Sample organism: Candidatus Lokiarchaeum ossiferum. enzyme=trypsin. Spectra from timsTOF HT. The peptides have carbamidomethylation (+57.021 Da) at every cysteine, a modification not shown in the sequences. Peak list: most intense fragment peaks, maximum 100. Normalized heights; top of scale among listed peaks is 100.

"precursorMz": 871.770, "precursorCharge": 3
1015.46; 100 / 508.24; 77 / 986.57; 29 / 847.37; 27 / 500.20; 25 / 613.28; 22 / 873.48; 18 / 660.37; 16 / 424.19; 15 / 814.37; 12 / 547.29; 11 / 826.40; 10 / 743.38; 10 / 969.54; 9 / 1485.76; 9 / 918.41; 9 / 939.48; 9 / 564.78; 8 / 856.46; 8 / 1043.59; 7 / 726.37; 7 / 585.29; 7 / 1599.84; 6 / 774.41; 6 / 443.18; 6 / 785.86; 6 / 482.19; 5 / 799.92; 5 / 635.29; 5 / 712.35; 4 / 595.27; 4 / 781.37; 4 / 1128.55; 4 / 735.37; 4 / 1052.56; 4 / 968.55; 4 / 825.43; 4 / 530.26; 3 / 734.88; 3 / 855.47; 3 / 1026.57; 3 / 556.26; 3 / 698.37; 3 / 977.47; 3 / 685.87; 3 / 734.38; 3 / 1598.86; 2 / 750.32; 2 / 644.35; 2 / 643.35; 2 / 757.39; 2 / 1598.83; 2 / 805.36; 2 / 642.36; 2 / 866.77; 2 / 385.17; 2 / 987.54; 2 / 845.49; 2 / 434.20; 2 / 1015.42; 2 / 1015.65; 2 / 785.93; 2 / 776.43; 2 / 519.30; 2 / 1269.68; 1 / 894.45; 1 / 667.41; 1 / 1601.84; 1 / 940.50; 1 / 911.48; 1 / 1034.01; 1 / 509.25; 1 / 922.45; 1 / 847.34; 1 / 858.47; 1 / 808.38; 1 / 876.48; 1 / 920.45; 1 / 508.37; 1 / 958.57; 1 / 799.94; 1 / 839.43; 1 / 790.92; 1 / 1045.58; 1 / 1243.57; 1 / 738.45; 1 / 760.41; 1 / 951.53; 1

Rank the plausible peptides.
  FTANIINVIGPETDIPAPDMNTGGR	99%

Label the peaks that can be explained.
1015.46 y10 | 508.24 y10(2+) | 986.57 b9 | 847.37 y8 | 613.28 y12-H2O(2+) | 873.48 b8 | 660.37 b6 | 424.19 y8(2+) | 814.37 y16(2+) | 547.29 b5 | 969.54 b9-NH3 | 1485.76 b14 | 918.41 y9 | 564.78 y11(2+) | 856.46 b8-NH3 | 1043.59 b10 | 774.41 b7 | 443.18 int PETD | 785.86 y15(2+) | 635.29 y6 | 1128.55 y11 | 968.55 b9-H2O | 530.26 b5-NH3 | 855.47 b8-H2O | 1026.57 b10-NH3 | 556.26 y11-NH3(2+) | 977.47 y19(2+) | 750.32 y7 | 643.35 b6-NH3 | 757.39 b7-NH3 | 1598.83 b15 | 805.36 y16-H2O(2+) | 642.36 b6-H2O | 385.17 int GPET | 845.49 a8 | 434.20 b4 | 1269.68 b12 | 1034.01 y20(2+) | 920.45 y18(2+) | 958.57 a9 | 1243.57 y12

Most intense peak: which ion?
That's y10 at m/z 1015.46, in other words the last 10 residues (PAPDMNTGGR), charge 1+.